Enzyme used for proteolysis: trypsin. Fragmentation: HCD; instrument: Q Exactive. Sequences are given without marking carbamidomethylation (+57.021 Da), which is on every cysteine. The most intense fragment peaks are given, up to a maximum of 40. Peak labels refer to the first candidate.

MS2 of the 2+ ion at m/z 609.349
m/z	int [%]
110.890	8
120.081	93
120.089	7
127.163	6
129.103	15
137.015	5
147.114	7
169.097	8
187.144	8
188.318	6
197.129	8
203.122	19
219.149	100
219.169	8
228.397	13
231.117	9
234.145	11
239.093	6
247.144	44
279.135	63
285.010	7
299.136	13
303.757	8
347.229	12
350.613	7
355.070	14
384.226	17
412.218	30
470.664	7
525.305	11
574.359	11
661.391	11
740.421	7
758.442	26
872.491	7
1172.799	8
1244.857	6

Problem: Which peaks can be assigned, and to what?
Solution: y1 at 147.114, y2 at 234.145, y3 at 347.229, y6 at 574.359, y7 at 661.391, y8 at 758.442, y9 at 872.491, b2 at 247.144, y1-H2O at 129.103, y8-H2O at 740.421, a2 at 219.149, internal-NPS at 299.136, internal-PSGGL at 412.218, internal-PSGGLI at 525.305, F immonium at 120.081

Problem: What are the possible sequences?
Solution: FVVNPSGGLISK 99%